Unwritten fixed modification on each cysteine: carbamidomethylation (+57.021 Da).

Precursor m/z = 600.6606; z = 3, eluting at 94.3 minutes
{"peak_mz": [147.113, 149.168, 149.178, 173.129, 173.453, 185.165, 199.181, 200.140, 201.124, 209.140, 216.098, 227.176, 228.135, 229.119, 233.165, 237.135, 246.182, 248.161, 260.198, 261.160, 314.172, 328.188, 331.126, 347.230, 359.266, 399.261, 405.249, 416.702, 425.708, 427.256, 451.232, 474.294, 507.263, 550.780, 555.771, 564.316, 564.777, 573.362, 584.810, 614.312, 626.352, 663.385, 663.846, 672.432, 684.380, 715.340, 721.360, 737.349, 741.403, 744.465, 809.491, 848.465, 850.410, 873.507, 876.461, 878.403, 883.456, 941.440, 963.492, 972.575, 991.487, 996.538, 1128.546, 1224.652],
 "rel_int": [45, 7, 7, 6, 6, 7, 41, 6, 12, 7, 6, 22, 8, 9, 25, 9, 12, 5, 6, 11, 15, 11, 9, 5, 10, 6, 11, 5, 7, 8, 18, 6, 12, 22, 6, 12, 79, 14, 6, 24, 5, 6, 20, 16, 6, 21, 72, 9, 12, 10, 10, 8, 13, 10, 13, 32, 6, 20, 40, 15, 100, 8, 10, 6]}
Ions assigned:
147.11	y1 +K
246.18	y2 +V
359.27	y3 +L
474.29	y4 +D
573.36	y5 +V
672.43	y6 +V
809.49	y7 +H
405.25	y7++
331.13	b4
715.34	b7 +IRD
878.40	b8 +Y
991.49	b9 +I
1128.55	b10 +H
564.78	b10++
614.31	b11++ +V
663.85	b12++ +V
721.36	b13++ +D
555.77	b10-H2O++
850.41	a8
963.49	a9
201.12	DL-CO internal
209.14	HV-CO internal
216.10	GTG internal
229.12	DL internal
237.14	HV internal
314.17	VVD internal
328.19	VDL internal
427.26	VVDL internal
451.23	HVVD internal
Match: DGTGIRDYIHVVDLVK
Confidence in the match: confident, 99%
Mods: none
Formula: C80H130N22O25
Monoisotopic mass: 1798.9577 Da
Error: +1.2 ppm
Bond coverage: 10 of 15
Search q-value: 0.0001
From protein: UDP-glucose 4-epimerase (galE, D5RBX1)
Position in protein: 218-233
Protein's organism: Fusobacterium nucleatum
Neutral mass: 1798.960 Da
Order not shown by the fragments: D1-G4, I5-D7

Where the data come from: Sample: Fusobacterium nucleatum subsp. nucleatum ATCC 23726. Conditions of this sample: strain: ATCC 23726; material: cells; genome: NZ_CP028109.1. Digestion of the proteins employed trypsin. Note that the data were acquired on Orbitrap Fusion with HCD fragmentation.